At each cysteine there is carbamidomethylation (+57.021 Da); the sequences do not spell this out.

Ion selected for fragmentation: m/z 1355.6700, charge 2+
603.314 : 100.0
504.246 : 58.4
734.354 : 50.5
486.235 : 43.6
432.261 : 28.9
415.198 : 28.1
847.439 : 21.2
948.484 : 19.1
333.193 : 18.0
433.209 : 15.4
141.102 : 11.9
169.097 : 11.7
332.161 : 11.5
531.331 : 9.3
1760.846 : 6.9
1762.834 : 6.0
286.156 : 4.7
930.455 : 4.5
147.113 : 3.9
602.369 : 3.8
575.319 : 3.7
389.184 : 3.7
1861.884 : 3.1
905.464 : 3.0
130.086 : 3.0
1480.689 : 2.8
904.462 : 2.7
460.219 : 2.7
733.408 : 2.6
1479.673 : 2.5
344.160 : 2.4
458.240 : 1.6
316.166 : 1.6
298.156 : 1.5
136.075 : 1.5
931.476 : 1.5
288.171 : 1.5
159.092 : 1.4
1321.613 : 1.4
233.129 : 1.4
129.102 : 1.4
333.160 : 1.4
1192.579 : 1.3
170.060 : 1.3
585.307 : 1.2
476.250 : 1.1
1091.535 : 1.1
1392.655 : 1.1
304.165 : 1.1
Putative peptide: [Acetyl]-AGYTAVMITPLASAETNEDMAVVWK - 90%
PTMs: acetylation on the N-terminus; Chemical formula: C120H188N28O39S2; Precursor error: +8.3 ppm; Intensity explained: 18%; Bonds covered: 13 of 24; Observed mass: 2709.325 Da
Peak annotations:
603.314 : 100.0 <none>
504.246 : 58.4 <none>
734.354 : 50.5 <none>
486.235 : 43.6 <none>
432.261 : 28.9 <y3>
415.198 : 28.1 <none>
847.439 : 21.2 <none>
948.484 : 19.1 <none>
333.193 : 18.0 <y2>
433.209 : 15.4 <none>
141.102 : 11.9 <none>
169.097 : 11.7 <none>
332.161 : 11.5 <none>
531.331 : 9.3 <y4>
1760.846 : 6.9 <y16>
1762.834 : 6.0 <none>
286.156 : 4.7 <none>
930.455 : 4.5 <none>
147.113 : 3.9 <y1>
602.369 : 3.8 <y5>
575.319 : 3.7 <none>
389.184 : 3.7 <none>
1861.884 : 3.1 <y17>
905.464 : 3.0 <none>
130.086 : 3.0 <y1-17>
1480.689 : 2.8 <none>
904.462 : 2.7 <none>
460.219 : 2.7 <none>
733.408 : 2.6 <y6>
1479.673 : 2.5 <y13>
344.160 : 2.4 <none>
458.240 : 1.6 <none>
316.166 : 1.6 <y2-17>
298.156 : 1.5 <none>
136.075 : 1.5 <Y immonium>
931.476 : 1.5 <none>
288.171 : 1.5 <none>
159.092 : 1.4 <W immonium>
1321.613 : 1.4 <y11>
233.129 : 1.4 <none>
129.102 : 1.4 <y1-18>
333.160 : 1.4 <none>
1192.579 : 1.3 <y10>
170.060 : 1.3 <none>
585.307 : 1.2 <none>
476.250 : 1.1 <none>
1091.535 : 1.1 <y9>
1392.655 : 1.1 <y12>
304.165 : 1.1 <none>

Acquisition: Sample source (organism): Homo sapiens. The proteins were cleaved with trypsin. Peptide fragmentation: HCD.